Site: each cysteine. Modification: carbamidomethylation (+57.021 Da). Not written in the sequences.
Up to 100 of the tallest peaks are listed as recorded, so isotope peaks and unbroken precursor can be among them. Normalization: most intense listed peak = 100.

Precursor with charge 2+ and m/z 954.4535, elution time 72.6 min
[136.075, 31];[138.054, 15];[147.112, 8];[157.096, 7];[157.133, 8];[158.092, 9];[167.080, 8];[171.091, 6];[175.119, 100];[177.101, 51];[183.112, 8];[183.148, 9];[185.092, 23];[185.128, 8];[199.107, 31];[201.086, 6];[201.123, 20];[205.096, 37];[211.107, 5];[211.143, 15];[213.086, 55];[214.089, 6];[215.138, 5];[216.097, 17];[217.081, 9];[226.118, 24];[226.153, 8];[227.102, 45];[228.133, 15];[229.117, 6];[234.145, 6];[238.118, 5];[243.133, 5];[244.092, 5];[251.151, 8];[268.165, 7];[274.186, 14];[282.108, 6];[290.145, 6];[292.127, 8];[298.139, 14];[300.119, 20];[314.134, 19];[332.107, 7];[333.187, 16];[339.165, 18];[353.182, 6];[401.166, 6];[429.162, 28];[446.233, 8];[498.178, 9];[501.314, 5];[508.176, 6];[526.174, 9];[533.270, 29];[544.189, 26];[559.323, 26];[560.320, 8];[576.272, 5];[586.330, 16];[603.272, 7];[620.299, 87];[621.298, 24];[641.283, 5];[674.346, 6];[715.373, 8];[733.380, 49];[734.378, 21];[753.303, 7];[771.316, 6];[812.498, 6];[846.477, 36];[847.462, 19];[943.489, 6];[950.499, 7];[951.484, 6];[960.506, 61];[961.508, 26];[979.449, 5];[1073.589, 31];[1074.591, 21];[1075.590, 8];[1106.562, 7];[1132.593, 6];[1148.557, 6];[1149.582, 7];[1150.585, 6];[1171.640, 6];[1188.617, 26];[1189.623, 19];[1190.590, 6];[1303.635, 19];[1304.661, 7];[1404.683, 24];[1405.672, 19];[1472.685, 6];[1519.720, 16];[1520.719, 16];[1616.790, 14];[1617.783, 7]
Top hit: GFSPDTDDLNLLSSGVDR
Assignment confidence: 99%
Next best: none
Monoisotopic mass: 1906.8908 Da
Mass error: +0.8 ppm
Explained intensity: 61%
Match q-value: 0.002
From protein: Complement C3 (C3, A0A6I9IV73)
Order not shown by the fragments: G1-F2, N10-L11, G15-V16
Assignments: 157.10 int(GV) | 158.09 y1-NH3 | 167.08 int(SP-H2O) | 175.12 y1 | 177.10 a2 | 183.11 int(LS-H2O) | 185.09 int(SP) | 201.12 int(LS) | 205.10 b2 | 213.09 int(PD) | 214.09 int(PD) isotope | 217.08 int(DT) | 228.13 int(LN) | 229.12 int(DL) | 282.11 int(SPD-H2O) | 290.15 y2 | 292.13 b3 | 300.12 int(SPD) | 314.13 int(PDT) | 332.11 int(DTD) | 401.17 int(SPDT) | 429.16 int(PDTD) | 446.23 y4 | 533.27 y5 | 544.19 int(PDTDD) | 603.27 y6-NH3 | 620.30 y6 | 621.30 y6 isotope | 715.37 y7-H2O | 733.38 y7 | 734.38 y7 isotope | 943.49 y9-NH3 | 960.51 y9 | 961.51 y9 isotope | 1073.59 y10 | 1074.59 y10 isotope | 1075.59 y10 2nd isotope | 1188.62 y11 | 1189.62 y11 isotope | 1303.64 y12 | 1404.68 y13 | 1519.72 y14 | 1520.72 y14 isotope

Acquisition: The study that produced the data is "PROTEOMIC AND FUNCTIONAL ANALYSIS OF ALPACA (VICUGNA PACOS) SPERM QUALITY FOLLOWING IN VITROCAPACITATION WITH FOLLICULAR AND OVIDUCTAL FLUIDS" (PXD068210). The sample material stems from Vicugna pacos. Experimental condition: material: follicular fluid; time: preovulatory (7-9 mm follicles). Digestion of the proteins employed trypsin. MS/MS on Q Exactive, fragmentation by HCD.